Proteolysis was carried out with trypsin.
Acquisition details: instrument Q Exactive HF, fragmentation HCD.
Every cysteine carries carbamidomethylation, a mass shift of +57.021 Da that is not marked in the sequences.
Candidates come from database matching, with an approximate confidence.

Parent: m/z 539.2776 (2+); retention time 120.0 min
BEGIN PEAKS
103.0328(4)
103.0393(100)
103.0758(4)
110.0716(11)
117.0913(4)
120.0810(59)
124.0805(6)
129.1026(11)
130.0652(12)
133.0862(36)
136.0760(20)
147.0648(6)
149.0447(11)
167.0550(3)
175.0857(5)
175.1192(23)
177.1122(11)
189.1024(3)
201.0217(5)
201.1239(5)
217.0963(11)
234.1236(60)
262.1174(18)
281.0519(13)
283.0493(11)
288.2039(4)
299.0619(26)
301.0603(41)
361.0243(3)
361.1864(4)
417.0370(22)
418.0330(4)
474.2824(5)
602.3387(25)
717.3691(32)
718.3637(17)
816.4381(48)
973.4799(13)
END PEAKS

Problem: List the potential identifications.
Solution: NFVDQWLR 99%

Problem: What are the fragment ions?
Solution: 120.0810: Imm-F; 175.1192: y1; 234.1236: a2; 262.1174: b2; 288.2039: y2; 361.1864: b3; 474.2824: y3; 602.3387: y4; 717.3691: y5; 816.4381: y6

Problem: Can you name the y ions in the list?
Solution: y1, y2, y3, y4, y5 and y6.

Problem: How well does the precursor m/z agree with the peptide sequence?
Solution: m/z (calc) = 539.2774; error = +0.3 ppm.

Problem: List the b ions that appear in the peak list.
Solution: b2 and b3.